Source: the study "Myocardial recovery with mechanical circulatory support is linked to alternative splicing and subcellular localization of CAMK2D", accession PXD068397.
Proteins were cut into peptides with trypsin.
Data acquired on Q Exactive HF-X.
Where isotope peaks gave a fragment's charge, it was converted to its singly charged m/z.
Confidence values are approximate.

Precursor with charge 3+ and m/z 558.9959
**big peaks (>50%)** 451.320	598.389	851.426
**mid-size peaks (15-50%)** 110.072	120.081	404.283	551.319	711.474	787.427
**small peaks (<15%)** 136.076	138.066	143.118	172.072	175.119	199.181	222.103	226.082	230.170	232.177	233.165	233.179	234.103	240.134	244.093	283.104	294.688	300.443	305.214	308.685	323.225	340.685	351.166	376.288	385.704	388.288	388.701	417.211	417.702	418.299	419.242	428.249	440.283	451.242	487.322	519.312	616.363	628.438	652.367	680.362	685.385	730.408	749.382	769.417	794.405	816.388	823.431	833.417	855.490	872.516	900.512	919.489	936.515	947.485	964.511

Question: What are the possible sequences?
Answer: [TMTpro]-VM[Oxidation]ENGLLFK[TMTpro]
Conf.: firm, 99%

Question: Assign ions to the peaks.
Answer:
120.081,Imm-F
172.072,int(NG)
226.082,int(EN-H2O)
244.093,int(EN)
305.214,tag ion
376.288,a1
404.283,b1
451.320,y1
487.322,b2-CH4SO
551.319,b2
598.389,y2
616.363,b3-CH4SO
652.367,a3
680.362,b3
711.474,y3
730.408,b4-CH4SO
787.427,b5-CH4SO
794.405,b4
823.431,a5
833.417,b5-H2O
851.426,b5
900.512,b6-CH4SO
936.515,a6
947.485,b6-NH3
964.511,b6

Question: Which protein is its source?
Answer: Glycerol-3-phosphate dehydrogenase 1-like protein (GPD1L, Q8N335), residues 172 to 180.

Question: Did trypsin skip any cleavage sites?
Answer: It has none.